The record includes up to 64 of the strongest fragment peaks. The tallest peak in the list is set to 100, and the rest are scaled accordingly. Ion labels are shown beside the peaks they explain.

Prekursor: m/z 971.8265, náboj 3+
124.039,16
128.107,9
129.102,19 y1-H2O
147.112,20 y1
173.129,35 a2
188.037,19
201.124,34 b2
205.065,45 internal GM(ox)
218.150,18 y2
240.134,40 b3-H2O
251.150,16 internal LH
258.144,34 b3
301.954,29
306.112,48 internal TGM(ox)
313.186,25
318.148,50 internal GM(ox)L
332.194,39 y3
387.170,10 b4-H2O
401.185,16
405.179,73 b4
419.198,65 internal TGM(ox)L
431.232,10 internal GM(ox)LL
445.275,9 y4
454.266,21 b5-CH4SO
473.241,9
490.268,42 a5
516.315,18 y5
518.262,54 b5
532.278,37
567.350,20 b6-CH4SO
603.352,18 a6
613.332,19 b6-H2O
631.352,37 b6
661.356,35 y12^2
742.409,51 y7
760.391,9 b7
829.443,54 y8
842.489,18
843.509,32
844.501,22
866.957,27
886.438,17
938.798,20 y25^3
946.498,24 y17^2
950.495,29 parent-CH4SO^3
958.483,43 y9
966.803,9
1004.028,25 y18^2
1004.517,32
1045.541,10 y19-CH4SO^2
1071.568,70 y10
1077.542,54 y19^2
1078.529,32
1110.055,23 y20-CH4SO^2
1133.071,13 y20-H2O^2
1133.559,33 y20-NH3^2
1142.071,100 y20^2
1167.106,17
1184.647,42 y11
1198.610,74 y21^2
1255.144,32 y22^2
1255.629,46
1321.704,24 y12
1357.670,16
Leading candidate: VTGM(ox)LLEM(ox)DQTEVLHLLESPEALNAK
Reliability: near certain, 99%
Runners-up: -
Mods: oxidation on M4 and oxidation on M8
Molecular formula: C125H209N31O44S2
Matched intensity: 78%
Cleavages seen: 20 of 25
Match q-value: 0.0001
Residues whose order the peaks leave open: Q10-L14, P20-E21

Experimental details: Origin (species): Arabidopsis thaliana. Sample conditions: strain: Columbia-0; genotype: wild type. Protease used: trypsin. Mass spectrometer: Q Exactive HF. Fragmentation method: HCD.